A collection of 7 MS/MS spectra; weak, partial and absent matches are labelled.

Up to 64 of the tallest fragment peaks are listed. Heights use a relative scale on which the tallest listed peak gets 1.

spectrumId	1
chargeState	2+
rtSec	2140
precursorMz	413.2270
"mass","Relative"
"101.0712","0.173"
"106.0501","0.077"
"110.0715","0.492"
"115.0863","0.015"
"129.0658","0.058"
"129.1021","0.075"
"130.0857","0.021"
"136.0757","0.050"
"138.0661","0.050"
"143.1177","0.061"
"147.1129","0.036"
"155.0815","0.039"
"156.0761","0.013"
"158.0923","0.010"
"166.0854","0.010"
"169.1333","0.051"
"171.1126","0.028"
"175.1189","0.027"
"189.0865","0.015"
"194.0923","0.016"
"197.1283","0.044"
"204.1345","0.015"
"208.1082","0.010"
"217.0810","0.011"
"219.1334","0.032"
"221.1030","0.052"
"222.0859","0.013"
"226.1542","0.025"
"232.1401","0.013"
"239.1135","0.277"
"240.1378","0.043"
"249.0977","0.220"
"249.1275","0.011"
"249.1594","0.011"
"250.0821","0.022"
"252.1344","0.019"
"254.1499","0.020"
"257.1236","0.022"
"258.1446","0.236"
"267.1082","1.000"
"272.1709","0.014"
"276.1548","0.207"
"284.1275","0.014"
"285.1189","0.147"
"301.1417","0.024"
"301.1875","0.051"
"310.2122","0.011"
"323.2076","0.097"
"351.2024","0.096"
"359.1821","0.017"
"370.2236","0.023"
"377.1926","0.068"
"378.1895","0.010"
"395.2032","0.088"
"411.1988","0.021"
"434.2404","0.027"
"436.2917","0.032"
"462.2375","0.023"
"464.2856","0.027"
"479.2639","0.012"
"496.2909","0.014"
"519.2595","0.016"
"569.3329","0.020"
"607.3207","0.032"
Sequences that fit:
1. GAQPGPVLS [toss-up]
Marked peaks: 239.1135 [b3-H2O]; 101.0712 [a2]; 106.0501 [y1]; 129.0658 [b2]; 219.1334 [y2]; 607.3207 [b7]; 257.1236 [b3]; 411.1988 [b5]; 569.3329 [y6]

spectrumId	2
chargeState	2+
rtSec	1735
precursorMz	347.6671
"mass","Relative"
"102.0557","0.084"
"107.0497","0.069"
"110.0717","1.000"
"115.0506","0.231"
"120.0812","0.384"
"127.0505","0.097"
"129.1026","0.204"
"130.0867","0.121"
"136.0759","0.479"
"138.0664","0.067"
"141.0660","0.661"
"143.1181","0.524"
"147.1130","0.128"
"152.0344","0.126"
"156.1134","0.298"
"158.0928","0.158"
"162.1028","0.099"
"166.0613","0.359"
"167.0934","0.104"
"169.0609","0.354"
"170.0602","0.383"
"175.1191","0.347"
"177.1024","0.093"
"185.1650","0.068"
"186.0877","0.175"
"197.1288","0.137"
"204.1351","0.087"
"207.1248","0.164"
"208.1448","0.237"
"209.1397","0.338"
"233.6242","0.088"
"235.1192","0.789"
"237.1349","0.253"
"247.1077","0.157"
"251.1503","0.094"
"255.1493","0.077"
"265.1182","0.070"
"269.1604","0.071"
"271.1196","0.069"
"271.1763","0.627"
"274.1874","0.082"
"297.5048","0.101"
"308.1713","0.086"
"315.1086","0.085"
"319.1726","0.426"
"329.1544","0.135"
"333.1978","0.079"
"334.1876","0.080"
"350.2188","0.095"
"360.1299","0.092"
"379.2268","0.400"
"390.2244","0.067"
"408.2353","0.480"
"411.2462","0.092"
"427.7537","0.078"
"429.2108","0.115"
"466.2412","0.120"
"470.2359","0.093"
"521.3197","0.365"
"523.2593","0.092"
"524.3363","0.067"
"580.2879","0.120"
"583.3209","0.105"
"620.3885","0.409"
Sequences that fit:
1. GGGGFGSR [likely]
Marked peaks: 319.1726 [y3]; 120.0812 [F immonium]; 175.1191 [y1]; 115.0506 [b2]; 158.0928 [y1-NH3]; 466.2412 [y4]; 580.2879 [y6]; 523.2593 [y5]; 233.6242 [y4(2+)]

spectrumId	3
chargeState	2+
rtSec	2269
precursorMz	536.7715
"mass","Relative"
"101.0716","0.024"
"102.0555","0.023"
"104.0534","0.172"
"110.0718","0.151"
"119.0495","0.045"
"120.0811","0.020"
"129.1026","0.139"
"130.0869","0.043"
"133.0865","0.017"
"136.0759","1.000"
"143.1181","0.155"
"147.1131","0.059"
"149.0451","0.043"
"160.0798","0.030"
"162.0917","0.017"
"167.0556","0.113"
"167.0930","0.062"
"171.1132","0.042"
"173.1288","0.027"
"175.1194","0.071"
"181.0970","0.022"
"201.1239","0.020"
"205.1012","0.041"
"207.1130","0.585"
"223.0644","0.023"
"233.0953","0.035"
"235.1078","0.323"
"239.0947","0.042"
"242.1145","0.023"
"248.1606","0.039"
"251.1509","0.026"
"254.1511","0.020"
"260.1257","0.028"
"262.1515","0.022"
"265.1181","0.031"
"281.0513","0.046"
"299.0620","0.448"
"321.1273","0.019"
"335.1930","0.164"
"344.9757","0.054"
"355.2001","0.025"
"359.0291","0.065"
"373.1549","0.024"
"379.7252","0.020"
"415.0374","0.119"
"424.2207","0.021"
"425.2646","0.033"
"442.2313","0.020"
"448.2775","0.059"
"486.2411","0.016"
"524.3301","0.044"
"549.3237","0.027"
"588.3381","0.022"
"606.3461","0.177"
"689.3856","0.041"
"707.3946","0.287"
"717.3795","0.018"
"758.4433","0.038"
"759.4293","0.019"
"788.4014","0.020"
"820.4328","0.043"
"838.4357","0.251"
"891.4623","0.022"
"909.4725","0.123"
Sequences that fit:
1. YAMTGTLSTK [near certain]
PTMs: none; Monoisotopic mass: 1071.5270 Da; Backbone bonds with an ion: 9 of 9; Protein match: Receptor-like cytoplasmic kinase 1 (CARK1, Q9LUT0); Taxon: Arabidopsis thaliana; Specificity: one end was not made by the enzyme
Marked peaks: 136.0759 [Y immonium]; 207.1130 [a2]; 235.1078 [b2]; 707.3946 [y7]; 838.4357 [y8]; 606.3461 [y6]; 104.0534 [M immonium]; 335.1930 [y3]; 129.1026 [y1-H2O]; 909.4725 [y9]; 147.1131 [y1]; 448.2775 [y4]; 130.0869 [y1-NH3]; 205.1012 [MT-CO internal]; 689.3856 [y7-H2O]; 248.1606 [y2]; 233.0953 [MT internal]; 260.1257 [TGT internal]; 549.3237 [y5]; 173.1288 [LS-CO internal]; 242.1145 [TGT-H2O internal]; 588.3381 [y6-H2O]; 891.4623 [y9-H2O]; 201.1239 [LS internal]

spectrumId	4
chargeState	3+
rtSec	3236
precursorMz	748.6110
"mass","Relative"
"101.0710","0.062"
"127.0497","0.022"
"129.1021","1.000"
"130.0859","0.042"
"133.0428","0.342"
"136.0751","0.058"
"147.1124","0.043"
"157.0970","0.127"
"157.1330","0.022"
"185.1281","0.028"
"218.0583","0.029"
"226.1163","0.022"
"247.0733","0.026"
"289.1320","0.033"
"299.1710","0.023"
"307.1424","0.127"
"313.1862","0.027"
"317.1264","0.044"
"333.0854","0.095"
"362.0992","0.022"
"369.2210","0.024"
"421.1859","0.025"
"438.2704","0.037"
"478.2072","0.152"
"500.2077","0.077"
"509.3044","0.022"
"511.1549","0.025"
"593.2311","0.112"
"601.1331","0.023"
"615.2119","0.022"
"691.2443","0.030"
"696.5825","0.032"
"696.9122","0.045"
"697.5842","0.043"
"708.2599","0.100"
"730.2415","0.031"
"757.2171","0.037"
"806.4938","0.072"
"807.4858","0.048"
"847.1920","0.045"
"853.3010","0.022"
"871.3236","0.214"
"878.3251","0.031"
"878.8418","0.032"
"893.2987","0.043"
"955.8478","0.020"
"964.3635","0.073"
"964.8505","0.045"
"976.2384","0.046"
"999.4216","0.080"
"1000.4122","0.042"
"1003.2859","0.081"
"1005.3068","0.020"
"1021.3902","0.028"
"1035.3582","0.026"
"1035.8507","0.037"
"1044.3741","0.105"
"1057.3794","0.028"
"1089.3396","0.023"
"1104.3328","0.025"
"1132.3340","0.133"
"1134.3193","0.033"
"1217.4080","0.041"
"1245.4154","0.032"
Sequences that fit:
1. GVC[+57.0215]GDMDMDEIKYDDGNC[+57.0215]K + a sodium ion in place of a proton (+21.982 Da) (site open) [very likely]
Marked peaks: 129.1021 [a2]; 133.0428 [C(cam) immonium]; 871.3236 [y7]; 478.2072 [y4]; 1132.3340 [b10]; 157.0970 [b2]; 307.1424 [y2]; 593.2311 [y5]; 1044.3741 [y17(2+)]; 708.2599 [y6]; 333.0854 [C[+57.0215]GD internal]; 1003.2859 [b9]; 999.4216 [y8]; 500.2077 [y8(2+)]; 964.3635 [y16(2+)]; 136.0751 [Y immonium]; 696.9122 [y17(3+) 13C]; 317.1264 [b3]; 147.1124 [y1]; 130.0859 [y1-NH3]; 1035.8507 [y17-NH3(2+)]; 289.1320 [a3]; 1245.4154 [b11]; 696.5825 [y17(3+)]; 878.3251 [y14(2+)]; 218.0583 [C[+57.0215]G internal]; 247.0733 [DM internal]; 1035.3582 [y17-H2O(2+)]; 1104.3328 [a10]; 421.1859 [y3]; 362.0992 [DMD internal]; 955.8478 [y16-NH3(2+)]

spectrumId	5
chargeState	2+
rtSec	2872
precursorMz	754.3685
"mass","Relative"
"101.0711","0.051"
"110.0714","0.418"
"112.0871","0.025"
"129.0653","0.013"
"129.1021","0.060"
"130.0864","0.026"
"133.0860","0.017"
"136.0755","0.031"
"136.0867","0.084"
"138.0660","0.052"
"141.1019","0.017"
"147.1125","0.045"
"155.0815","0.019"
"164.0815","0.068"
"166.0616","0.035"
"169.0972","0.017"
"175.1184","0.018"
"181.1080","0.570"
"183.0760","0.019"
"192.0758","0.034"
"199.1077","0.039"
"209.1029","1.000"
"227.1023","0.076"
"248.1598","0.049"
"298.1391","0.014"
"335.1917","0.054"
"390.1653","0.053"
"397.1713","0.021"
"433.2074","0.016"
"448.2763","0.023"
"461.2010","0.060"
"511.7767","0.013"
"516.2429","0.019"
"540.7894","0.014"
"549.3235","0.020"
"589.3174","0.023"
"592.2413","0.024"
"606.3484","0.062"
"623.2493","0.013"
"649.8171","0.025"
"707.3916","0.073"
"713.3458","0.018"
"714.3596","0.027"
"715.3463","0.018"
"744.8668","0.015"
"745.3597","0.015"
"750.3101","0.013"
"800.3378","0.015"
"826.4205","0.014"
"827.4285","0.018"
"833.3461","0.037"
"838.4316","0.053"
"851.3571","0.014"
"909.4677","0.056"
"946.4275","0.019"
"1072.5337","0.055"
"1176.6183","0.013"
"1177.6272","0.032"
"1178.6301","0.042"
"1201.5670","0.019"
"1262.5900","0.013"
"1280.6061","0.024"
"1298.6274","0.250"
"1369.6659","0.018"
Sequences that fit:
1. HAPDNLRGPNMER with an M+1 precursor [toss-up]
Marked peaks: 209.1029 [b2]; 181.1080 [a2]; 110.0714 [H immonium]; 1298.6274 [y11]; 1072.5337 [b10]; 649.8171 [y11(2+)]; 112.0871 [R-NH3 immonium]; 1280.6061 [y11-H2O]; 1201.5670 [y10]; 155.0815 [GP internal]; 175.1184 [y1]; 1369.6659 [y12]; 141.1019 [AP-CO internal]; 169.0972 [AP internal]; 745.3597 [precursor-NH3(2+)]; 744.8668 [precursor-H2O(2+)]

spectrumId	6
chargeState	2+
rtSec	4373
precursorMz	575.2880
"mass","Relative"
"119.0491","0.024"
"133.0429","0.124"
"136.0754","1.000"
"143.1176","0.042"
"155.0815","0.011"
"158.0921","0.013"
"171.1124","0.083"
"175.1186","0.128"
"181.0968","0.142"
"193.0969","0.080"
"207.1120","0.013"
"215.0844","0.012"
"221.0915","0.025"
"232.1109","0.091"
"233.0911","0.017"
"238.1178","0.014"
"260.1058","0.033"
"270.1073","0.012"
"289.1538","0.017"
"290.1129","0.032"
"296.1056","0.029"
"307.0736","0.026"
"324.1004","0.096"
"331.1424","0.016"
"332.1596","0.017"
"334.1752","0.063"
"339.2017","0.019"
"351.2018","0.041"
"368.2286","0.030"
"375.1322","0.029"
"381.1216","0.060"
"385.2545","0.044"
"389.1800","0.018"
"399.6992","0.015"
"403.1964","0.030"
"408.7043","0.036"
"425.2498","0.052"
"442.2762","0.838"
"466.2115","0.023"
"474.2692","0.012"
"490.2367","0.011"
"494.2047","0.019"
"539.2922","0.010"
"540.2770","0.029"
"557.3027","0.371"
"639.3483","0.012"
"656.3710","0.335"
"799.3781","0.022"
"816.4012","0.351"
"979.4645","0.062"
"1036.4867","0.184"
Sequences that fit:
1. LGYC[+57.0215]VDGPLR [near certain]
PTMs: carbamidomethylation on C4; Monoisotopic mass: 1148.5648 Da; Backbone bonds with an ion: 8 of 9; Specificity: one end was not made by the enzyme
Marked peaks: 136.0754 [Y immonium]; 442.2762 [y4]; 557.3027 [y5]; 816.4012 [y7]; 656.3710 [y6]; 1036.4867 [y9]; 175.1186 [y1]; 133.0429 [C(cam) immonium]; 324.1004 [YC[+57.0215] internal]; 232.1109 [C[+57.0215]V-CO internal]; 171.1124 [b2]; 193.0969 [GY-CO internal]; 334.1752 [b3]; 979.4645 [y8]; 381.1216 [GYC[+57.0215] internal]; 425.2498 [y4-NH3]; 385.2545 [y3]; 143.1176 [a2]; 408.7043 [y7(2+)]; 260.1058 [C[+57.0215]V internal]; 368.2286 [y3-NH3]; 375.1322 [C[+57.0215]VD internal]; 296.1056 [YC[+57.0215]-CO internal]; 540.2770 [y5-NH3]; 221.0915 [GY internal]; 466.2115 [a4]; 799.3781 [y7-NH3]; 494.2047 [b4]; 399.6992 [y7-H2O(2+)]; 158.0921 [y1-NH3]; 639.3483 [y6-NH3]; 270.1073 [DGP internal]; 155.0815 [GP internal]; 490.2367 [y8(2+)]; 539.2922 [y5-H2O]

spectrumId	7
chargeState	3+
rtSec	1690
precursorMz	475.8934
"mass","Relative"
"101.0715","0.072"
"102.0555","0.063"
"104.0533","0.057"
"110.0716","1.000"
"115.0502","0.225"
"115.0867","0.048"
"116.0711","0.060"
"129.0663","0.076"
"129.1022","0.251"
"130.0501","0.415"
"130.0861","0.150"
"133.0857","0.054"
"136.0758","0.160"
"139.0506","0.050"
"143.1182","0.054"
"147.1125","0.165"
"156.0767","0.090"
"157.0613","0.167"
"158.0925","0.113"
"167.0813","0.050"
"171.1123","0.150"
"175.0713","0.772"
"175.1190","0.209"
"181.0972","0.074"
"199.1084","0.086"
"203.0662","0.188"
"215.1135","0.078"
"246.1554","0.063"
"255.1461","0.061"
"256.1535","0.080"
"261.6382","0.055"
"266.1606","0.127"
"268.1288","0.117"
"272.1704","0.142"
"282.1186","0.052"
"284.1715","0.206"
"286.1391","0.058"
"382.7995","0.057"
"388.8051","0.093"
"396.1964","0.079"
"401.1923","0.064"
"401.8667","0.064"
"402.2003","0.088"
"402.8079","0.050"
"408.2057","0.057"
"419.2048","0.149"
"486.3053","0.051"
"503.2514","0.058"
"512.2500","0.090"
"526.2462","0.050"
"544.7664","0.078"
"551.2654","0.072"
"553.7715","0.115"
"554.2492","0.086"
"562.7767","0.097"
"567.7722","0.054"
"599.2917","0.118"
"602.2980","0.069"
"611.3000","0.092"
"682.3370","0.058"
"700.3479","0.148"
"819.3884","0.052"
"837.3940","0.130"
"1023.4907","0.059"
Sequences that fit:
1. DSPTSVHTWEHK with an M+2 precursor [near certain]
PTMs: none; Monoisotopic mass: 1422.6528 Da; Backbone bonds with an ion: 8 of 11
Marked peaks: 110.0716 [H immonium]; 175.0713 [a2]; 129.1022 [y1-H2O]; 284.1715 [y2]; 203.0662 [b2]; 147.1125 [y1]; 171.1123 [PT-CO internal]; 130.0861 [y1-NH3]; 419.2048 [y6(2+)]; 700.3479 [y5]; 837.3940 [y6]; 266.1606 [y2-H2O]; 599.2917 [y4]; 268.1288 [SPT-H2O internal]; 553.7715 [y9-H2O(2+)]; 562.7767 [y9(2+)]; 611.3000 [y10(2+)]; 512.2500 [y8(2+)]; 199.1084 [PT internal]; 181.0972 [PT-H2O internal]; 602.2980 [y10-H2O(2+)]; 102.0555 [E immonium]; 1023.4907 [y8]; 503.2514 [y8-H2O(2+)]; 286.1391 [SPT internal]; 682.3370 [y5-H2O]; 819.3884 [y6-H2O]

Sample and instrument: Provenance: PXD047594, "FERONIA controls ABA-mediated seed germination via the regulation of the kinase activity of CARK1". The sample material stems from Arabidopsis thaliana. The study asks how the receptor-like kinase FERONIA controls ABA-mediated seed germination through the cytoplasmic kinase CARK1. The single deposited run is an LC-MS/MS analysis of CARK1 protein pulled down by immunoprecipitation, used to map the residues that FER phosphorylates. Sample conditions: material: immunoprecipitated protein; extract: immunoprecipitation, tryptic digest. The proteins had been digested by trypsin. Mass spectrometer: Q Exactive HF. Fragmentation method: HCD.